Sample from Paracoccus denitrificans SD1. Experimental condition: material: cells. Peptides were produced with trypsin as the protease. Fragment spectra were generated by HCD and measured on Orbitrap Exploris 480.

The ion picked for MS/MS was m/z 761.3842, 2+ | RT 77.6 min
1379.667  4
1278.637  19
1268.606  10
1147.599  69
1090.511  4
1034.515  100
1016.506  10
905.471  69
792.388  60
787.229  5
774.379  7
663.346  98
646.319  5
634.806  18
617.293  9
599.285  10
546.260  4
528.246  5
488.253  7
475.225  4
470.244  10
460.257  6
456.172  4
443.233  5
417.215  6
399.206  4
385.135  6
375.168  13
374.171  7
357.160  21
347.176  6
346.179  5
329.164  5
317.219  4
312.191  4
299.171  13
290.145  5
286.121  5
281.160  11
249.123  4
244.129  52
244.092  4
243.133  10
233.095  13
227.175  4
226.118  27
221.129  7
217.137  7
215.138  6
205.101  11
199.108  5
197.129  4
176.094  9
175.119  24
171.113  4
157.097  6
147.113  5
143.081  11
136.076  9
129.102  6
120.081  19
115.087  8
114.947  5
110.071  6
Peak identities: y1+ +R 175.119, y2+ +D 290.145, y5+ +PYL 663.346, y6+ +E 792.388, y7+ +L 905.471, y8+ +E 1034.515, y9+ +L 1147.599, y10+ +M 1278.637, b2+ +AA 143.081, b3+ +T 244.129, b4+ +M 375.168, b5+ +L 488.253, b6+ +E 617.293, y5-NH3+ 646.319, y6-H2O+ 774.379, y8-H2O+ 1016.506, b3-H2O+ 226.118, b4-H2O+ 357.160, b5-H2O+ 470.244, b6-H2O+ 599.285, a2+ 115.087, a4+ 347.176, a5+ 460.257, TM-CO internal 205.101, LE-CO internal 215.138, TM internal 233.095, LE internal 243.133, TML internal 346.179, MLE internal 374.171, ATML internal 417.215, TMLE internal 475.225, Imm-Y 136.076
Proposed peptide: AATMLELEPYLDR
Certainty: 99%
Formula: C67H108N16O22S
Calculated monoisotopic mass: 1520.7545 Da
Explained intensity: 78%
Backbone bonds with an ion: 9 of 12
Neutral mass: 1520.754 Da
Residues the ladder does not order: P9-L11